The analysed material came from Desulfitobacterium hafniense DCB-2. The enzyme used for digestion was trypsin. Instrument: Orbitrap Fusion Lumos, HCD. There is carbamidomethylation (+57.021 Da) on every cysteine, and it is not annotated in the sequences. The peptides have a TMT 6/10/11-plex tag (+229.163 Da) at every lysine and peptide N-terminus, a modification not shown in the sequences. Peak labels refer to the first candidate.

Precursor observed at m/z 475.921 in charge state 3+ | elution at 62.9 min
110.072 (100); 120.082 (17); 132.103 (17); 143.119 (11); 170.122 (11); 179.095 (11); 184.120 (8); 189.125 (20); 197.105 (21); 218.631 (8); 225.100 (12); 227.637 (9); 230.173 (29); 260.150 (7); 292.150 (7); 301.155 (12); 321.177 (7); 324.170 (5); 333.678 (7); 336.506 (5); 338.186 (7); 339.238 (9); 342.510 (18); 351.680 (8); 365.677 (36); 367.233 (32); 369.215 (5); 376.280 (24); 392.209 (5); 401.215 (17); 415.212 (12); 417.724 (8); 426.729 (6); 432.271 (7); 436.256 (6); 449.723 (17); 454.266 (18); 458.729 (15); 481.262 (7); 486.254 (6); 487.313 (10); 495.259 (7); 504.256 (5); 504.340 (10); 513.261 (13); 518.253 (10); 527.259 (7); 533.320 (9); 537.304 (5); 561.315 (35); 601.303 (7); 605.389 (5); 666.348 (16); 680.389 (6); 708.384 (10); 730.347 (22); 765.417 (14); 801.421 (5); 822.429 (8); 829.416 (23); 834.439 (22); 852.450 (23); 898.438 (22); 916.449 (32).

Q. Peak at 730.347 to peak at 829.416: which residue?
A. Measured gap 99.069 versus residue mass 99.068: a match to valine (V).

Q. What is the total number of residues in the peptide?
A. Residues: 11.

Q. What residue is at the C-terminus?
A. L/I, leucine or isoleucine.

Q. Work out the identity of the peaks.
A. 110.07 = imm H | 365.68 = b4(2+) | 367.23 = b1 | 916.45 = b6 | 230.17 = intact tag | 829.42 = b5 | 852.45 = b6-CH4SO | 898.44 = b6-H2O | 730.35 = b4 | 197.11 = int(SH-CO) | 189.13 = y2 | 454.27 = b2 | 132.10 = y1 | 449.72 = b6-H2O(2+) | 666.35 = b4-CH4SO | 458.73 = b6(2+) | 765.42 = b5-CH4SO | 225.10 = int(SH) | 415.21 = b5(2+) | 301.16 = b3(2+) | 518.25 = b7-H2O(2+) | 227.64 = b2(2+) | 339.24 = a1 | 184.12 = b1(2+) | 218.63 = b2-H2O(2+) | 292.15 = b3-H2O(2+) | 338.19 = int(SHL) | 527.26 = b7(2+) | 601.30 = b3 | 436.26 = b2-H2O | 801.42 = a5 | 324.17 = int(VSH) | 537.30 = b3-CH4SO

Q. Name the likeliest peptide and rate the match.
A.
1. HSM[+15.9949]EVSHLAGL (confident, 99%)

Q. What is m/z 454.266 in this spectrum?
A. At m/z 454.266: b2, corresponding to the first 2 residues (HS), charge 1+.

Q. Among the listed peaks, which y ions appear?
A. y1 and y2.